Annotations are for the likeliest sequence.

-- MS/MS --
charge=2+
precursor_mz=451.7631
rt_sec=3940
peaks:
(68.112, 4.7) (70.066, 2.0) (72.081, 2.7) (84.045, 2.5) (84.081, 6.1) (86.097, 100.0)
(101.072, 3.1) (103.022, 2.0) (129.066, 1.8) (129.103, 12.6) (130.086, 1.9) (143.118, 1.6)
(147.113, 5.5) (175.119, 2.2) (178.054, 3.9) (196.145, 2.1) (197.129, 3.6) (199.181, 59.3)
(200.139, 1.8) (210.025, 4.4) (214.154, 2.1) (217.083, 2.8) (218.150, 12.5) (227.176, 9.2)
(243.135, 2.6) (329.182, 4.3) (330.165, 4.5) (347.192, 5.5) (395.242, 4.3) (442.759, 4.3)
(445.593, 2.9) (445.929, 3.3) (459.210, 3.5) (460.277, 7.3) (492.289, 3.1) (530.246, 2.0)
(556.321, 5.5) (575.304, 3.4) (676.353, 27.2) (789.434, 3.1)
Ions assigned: immonium E-H2O 84.045, immonium K-NH3 84.081, immonium L/I 86.097, y1-H2O 129.103, y1-NH3 130.086, y1 147.113, a2 199.181, y2-H2O 200.139, internal TD 217.083, y2 218.150, b2 227.176, internal IE 243.135, y3-H2O 329.182, y3-NH3 330.165, y3 347.192, precursor-H2O++ 442.759, internal TDIE 459.210, y4 460.277, y5 575.304, y6 676.353, y7 789.434
Peptide: LITDIEAK
Confidence: high
PTMs: none; Formula: C40H71N9O14; Monoisotopic mass: 901.5120 Da; Error: -0.4 ppm; Matched intensity: 83%; Cleavages seen: 7 of 7; Source protein: ATP synthase gamma chain (atpG, Q99SF4); Position in protein: 99-106; Measured neutral mass: 901.512 Da

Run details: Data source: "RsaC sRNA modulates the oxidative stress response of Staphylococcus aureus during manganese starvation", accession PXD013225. Species of origin: Staphylococcus aureus. Sample conditions: material: cytoplasmic proteins; method: label-free nanoLC-MS/MS. The proteins had been digested by trypsin.